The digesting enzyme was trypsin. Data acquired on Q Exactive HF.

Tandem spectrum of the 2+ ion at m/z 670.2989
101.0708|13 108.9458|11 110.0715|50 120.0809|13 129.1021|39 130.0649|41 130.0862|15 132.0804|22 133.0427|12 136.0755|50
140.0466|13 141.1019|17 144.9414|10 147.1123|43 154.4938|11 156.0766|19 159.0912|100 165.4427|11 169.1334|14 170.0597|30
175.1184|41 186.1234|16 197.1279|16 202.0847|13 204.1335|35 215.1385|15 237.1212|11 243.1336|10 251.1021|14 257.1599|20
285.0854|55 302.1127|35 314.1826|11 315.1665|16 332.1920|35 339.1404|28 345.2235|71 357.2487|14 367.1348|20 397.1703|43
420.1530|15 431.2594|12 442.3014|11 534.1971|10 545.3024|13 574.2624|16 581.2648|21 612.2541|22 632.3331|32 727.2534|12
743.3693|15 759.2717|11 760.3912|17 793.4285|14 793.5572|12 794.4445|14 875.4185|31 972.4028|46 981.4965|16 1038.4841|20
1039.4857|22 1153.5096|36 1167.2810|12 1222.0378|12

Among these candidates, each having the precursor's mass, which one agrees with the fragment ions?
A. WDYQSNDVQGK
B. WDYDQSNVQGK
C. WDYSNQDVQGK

B, which is WDYDQSNVQGK. Matched b and y ions per candidate: 8 for A, 11 for B and 8 for C.

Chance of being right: 99%
Interpreted peaks: immonium Q 101.07, y(1)-H2O 129.10, y(1)-NH3 130.09, immonium Y 136.08, y(1) 147.11, immonium W 159.09, y(2)-H2O 186.12, y(2) 204.13, b(2) 302.11, y(3)-H2O 314.18, y(3)-NH3 315.17, y(3) 332.19, y(4) 431.26, y(5) 545.30, y(6) 632.33, y(7)-NH3 743.37, y(7) 760.39, y(8) 875.42, y(9) 1038.48, y(9) M+1 1039.49, y(10) 1153.51